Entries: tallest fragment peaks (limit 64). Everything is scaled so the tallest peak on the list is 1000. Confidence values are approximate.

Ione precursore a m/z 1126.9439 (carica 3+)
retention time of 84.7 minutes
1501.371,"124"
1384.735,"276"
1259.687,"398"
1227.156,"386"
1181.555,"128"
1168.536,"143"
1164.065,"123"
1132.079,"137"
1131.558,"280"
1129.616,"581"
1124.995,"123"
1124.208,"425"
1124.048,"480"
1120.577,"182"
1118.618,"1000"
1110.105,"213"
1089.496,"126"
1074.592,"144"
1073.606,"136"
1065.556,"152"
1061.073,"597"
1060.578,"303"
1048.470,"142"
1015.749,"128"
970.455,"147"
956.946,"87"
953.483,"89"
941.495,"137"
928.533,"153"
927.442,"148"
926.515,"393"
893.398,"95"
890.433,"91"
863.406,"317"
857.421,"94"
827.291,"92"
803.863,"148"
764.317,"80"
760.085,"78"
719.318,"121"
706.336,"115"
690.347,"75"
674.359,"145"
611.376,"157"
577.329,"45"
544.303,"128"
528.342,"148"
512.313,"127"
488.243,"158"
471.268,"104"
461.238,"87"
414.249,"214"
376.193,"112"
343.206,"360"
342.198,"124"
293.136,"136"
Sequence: LVEIGVTDVFSVPGDFNLTLLDHLIAEPNLK 60%
Precursor neutral mass: 3377.810 Da
Fragment ions: 342.198: b3 | 512.313: b5 | 611.376: b6 | 926.515: b9 | 1060.578: y19(2+) | 1061.073: y19(2+) M+1 | 1073.606: b10 | 1110.105: y20(2+) | 1227.156: y22(2+) | 1259.687: b12 | 1384.735: y25(2+)

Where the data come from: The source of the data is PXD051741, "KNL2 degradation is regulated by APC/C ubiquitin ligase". The biological material was derived from Arabidopsis thaliana. The sample: extract: IgG bead affinity purification, in-gel tryptic digest. Proteins were cut into peptides with trypsin. Spectrometer: maXis.